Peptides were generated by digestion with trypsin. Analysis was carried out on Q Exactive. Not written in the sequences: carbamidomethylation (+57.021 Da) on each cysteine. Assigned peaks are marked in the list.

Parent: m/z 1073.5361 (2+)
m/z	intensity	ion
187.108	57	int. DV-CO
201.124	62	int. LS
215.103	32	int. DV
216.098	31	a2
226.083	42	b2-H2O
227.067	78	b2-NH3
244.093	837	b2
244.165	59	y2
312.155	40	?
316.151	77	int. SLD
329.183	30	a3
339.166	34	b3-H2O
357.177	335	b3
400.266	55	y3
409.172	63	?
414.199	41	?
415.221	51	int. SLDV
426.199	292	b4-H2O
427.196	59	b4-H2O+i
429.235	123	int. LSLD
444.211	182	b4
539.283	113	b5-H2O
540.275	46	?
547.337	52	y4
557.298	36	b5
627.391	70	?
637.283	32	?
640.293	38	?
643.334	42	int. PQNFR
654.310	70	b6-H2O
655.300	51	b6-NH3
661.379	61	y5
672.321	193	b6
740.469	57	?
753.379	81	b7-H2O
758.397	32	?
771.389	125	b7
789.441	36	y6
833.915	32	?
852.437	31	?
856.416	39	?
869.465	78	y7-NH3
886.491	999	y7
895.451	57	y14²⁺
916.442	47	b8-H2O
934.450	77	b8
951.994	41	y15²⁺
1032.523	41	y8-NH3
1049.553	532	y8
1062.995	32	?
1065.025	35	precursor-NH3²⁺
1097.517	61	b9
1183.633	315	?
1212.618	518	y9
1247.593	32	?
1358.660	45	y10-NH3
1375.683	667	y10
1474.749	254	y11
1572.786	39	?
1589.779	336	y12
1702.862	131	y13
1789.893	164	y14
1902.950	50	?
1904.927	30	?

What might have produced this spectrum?
DQLSLDVYYYPQNFRPK
Confidence: very high

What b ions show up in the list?
b2, b3, b4, b5, b6, b7, b8 and b9.

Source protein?
MipA/OmpV family protein (GPY51_02305, A0A6L9JMX4), residues 78 to 94.

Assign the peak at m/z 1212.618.
For m/z 1212.618, the assignment is y9: the last 9 residues (YYPQNFRPK), charge 1+.